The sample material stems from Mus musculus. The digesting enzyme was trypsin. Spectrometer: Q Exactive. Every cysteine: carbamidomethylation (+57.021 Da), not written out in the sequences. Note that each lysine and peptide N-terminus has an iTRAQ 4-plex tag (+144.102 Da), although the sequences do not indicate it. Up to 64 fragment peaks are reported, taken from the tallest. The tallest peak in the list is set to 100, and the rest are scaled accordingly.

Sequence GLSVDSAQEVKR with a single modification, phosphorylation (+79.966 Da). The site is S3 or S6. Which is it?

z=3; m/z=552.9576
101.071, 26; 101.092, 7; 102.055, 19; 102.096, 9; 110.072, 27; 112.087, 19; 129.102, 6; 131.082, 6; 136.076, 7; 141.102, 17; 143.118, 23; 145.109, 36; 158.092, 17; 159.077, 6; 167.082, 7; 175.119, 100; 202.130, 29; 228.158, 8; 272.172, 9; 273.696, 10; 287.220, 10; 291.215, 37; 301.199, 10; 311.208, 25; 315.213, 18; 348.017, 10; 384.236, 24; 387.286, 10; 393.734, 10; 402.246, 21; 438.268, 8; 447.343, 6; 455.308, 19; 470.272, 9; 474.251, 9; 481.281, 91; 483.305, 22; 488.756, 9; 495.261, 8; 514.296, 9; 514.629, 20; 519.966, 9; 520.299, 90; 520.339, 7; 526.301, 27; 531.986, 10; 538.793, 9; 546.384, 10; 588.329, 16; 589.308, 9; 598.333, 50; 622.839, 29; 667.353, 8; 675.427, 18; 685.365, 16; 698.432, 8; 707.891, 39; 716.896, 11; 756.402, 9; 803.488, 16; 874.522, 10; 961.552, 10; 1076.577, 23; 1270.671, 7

Site = S3; peptide = GLS[Phospho]VDSAQEVKR. Looking at y7++ at 481.281, y9++ at 588.329 and y8 at 1076.577, the match is with S3, not with S6.

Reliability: near certain, 99%
Ion assignments: 101.071 is Q immonium; 102.055 is E immonium; 112.087 is R-NH3 immonium; 131.082 is internal-SA-CO; 145.109 is intact tag; 158.092 is y1-NH3; 159.077 is internal-SA; 175.119 is y1; 202.130 is b1; 273.696 is y3++; 287.220 is a2; 315.213 is b2; 384.236 is b3-H3PO4; 393.734 is y5-NH3++; 402.246 is y5++; 481.281 is y7++; 483.305 is b4-H3PO4; 520.299 is p-H3PO4+++; 538.793 is y8++; 546.384 is y3; 588.329 is y9++; 598.333 is b5-H3PO4; 622.839 is y10-H3PO4++; 675.427 is y4; 685.365 is b6-H3PO4; 756.402 is b7-H3PO4; 803.488 is y5; 874.522 is y6; 961.552 is y7; 1076.577 is y8